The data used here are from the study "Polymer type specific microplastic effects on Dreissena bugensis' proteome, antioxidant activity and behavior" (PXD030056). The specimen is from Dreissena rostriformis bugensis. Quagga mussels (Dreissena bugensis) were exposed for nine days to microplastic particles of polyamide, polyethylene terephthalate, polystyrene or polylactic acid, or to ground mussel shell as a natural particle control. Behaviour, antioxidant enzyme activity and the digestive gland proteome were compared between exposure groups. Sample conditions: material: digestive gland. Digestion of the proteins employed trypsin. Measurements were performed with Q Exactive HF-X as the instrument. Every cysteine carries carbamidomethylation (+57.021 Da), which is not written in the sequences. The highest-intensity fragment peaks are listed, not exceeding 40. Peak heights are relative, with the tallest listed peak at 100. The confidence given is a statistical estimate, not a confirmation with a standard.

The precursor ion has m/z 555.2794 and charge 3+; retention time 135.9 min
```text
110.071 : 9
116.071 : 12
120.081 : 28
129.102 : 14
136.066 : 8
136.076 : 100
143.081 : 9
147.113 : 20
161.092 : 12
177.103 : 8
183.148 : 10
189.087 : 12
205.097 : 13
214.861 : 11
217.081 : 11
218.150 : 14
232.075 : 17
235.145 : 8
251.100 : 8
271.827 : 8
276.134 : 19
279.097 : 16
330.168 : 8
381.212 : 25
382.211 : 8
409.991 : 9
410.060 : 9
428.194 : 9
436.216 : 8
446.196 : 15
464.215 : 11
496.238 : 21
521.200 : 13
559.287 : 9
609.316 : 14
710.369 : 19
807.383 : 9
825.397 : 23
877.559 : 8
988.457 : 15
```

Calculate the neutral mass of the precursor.
Neutral mass: 1662.816 Da; formula: (m/z − 1.00728) × 3.

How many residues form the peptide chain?
Number of residues: 15.

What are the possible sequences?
{"STGFALVYDTLDYAK": "99%"}

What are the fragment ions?
y_1+ 147.113, y_2+ 218.150, y_3+ 381.212, y_4+ 496.238, y_5+ 609.316, y_6+ 710.369, y_7+ 825.397, y_8+ 988.457, b_2+ 189.087, b_5+ 464.215, y_1-H2O+ 129.102, y_7-H2O+ 807.383, b_5-H2O+ 446.196, b_6-H2O+ 559.287, a_2+ 161.092, a_5+ 436.216, int. GF-CO 177.103, int. GF 205.097, int. DT 217.081, int. YD-CO 251.100, int. GFA 276.134, int. YD 279.097, int. DTL 330.168, immonium F 120.081, immonium Y 136.076

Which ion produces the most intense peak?
m/z 136.076 is labelled immonium Y, which refers to the immonium ion of tyrosine.

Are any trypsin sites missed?
None were missed.

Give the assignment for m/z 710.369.
You are looking at y_6+ at m/z 710.369, which corresponds to the last 6 residues (TLDYAK), charge 1+.